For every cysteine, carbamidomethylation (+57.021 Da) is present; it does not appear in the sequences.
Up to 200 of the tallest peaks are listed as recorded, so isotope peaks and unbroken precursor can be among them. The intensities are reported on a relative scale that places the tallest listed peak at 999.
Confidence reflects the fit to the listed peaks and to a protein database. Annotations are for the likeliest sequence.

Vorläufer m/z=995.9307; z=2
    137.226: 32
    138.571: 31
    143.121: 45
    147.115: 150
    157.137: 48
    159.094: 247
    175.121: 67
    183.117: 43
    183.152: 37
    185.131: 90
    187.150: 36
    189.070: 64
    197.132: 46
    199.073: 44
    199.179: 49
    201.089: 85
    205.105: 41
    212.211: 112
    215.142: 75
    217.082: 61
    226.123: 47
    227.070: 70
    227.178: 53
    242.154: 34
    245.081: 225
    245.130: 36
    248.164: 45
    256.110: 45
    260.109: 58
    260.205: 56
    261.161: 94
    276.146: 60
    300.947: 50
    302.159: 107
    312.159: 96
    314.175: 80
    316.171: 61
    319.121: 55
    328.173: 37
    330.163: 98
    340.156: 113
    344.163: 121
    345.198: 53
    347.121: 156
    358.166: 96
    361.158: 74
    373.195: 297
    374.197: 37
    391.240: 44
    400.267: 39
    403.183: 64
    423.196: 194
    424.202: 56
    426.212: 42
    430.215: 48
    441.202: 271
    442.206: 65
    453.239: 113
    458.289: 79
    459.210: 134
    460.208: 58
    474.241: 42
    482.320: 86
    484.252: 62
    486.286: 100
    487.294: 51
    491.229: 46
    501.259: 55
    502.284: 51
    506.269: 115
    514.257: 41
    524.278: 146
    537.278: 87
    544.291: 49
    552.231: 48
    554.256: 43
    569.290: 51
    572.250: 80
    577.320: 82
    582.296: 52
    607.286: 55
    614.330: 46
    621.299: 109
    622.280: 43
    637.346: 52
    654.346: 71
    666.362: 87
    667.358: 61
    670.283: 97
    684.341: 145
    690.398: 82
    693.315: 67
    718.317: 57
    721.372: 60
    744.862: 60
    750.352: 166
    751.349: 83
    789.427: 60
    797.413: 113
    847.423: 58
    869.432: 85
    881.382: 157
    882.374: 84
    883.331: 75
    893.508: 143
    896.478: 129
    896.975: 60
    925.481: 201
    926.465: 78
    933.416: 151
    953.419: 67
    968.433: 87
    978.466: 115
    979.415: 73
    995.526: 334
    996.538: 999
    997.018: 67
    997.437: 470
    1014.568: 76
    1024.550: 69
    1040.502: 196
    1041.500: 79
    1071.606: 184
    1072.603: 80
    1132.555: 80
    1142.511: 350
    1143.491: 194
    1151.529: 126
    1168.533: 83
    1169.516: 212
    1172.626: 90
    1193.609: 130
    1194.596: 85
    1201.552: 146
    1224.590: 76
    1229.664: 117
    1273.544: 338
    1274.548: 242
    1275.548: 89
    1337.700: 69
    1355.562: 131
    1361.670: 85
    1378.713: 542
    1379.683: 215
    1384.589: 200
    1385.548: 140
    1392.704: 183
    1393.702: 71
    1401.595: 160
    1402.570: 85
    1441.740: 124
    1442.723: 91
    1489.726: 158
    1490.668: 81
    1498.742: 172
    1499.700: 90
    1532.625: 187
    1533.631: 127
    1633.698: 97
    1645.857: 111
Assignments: y1 +K 147.115, y2 +L 260.205, y3 +M 391.240, y4 +D 506.269, y5 +D 621.299, y6 +E 750.352, y7 +M 881.382, y9 +FN 1142.511, y10 +M 1273.544, y11 +Q 1401.595, y12 +M 1532.625, y13 +T 1633.698, b2 +ED 245.081, b3 +L 358.166, b4 +T 459.210, b6 +MQ 718.317, y11-NH3 1384.589, b2-H2O 227.070, b3-H2O 340.156, b4-H2O 441.202, b5-H2O 572.250, b8-NH3 979.415, a2 217.082, b4-H2O M+1 442.206, y6 M+1 751.349, y10 M+1 1274.548, y10 M+2 1275.548, y12 M+1 1533.631
Sequences that fit:
#1 EDLTMQMFNMEDDMLK, almost certain
Formula: C82H131N19O30S4
Cleavages seen: 13 of 15
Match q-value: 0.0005
From protein: Isoform 4 of Inhibitor of nuclear factor kappa-B kinase-interacting protein (IKBIP, Q70UQ0-4)
Position in protein: 298-313
Measured neutral mass: 1989.847 Da
Peptide ends: one end was not made by the enzyme
Order taken from the database: E1-D2, F8-N9

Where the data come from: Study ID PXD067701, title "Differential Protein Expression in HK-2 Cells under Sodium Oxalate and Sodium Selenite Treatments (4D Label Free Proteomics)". Species: Homo sapiens. Experimental condition: strain: HK-2; material: cells. Proteolysis: trypsin. Precursors were fragmented using HCD; instrument: Q Exactive.